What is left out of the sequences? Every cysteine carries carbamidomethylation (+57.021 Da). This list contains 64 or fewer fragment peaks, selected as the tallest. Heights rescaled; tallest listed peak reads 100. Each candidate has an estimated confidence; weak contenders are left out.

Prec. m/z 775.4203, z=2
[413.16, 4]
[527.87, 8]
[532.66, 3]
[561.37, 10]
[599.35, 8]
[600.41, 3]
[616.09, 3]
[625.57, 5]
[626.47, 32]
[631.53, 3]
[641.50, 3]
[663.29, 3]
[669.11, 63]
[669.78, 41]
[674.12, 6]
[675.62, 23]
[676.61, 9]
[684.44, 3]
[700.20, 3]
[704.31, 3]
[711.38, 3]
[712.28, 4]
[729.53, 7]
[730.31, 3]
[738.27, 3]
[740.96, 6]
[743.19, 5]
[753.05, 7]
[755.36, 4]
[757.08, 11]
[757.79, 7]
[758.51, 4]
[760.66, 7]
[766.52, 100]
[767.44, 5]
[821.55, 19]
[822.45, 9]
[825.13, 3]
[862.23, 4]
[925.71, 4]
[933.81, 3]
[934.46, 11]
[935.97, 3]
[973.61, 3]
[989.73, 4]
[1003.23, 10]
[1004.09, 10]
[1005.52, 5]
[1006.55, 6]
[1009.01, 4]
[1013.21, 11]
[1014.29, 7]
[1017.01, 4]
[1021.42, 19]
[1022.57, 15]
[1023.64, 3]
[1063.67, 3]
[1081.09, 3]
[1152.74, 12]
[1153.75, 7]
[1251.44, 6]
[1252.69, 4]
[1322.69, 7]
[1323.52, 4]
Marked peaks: prec-18^2 at 766.52 | y11^2 at 626.47 | y7 at 821.55 | y10 at 1152.74 | y8 at 934.46 | y5 at 561.37 | y7+i at 822.45 | b6-17 at 599.35 | y12 at 1322.69 | y10+i at 1153.75 | b7 at 729.53 | y9 at 1005.52 | b9 at 989.73 | y12+i at 1323.52 | b6-17+i at 600.41
Plausible peptides:
1. QVAVM(ox)AIFLGEDLK (secure)
Modified residues: oxidation on M5
Formula: C70H116N16O21S
Theoretical neutral mass: 1548.8222 Da
Intensity explained: 39%
Species: Ceratopteris richardii
Order not shown by the fragments: Q1-V2, F8-L9, G10-K14

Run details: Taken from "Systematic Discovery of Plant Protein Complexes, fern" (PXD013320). This sample is of Ceratopteris richardii origin. Sample conditions: run type: fraction series; material: frond extract; extract: native extract, size exclusion chromatography. Protease for the digest: trypsin. The experiment used Orbitrap Fusion as its mass spectrometer. Fragment m/z values are accurate only to about 0.5.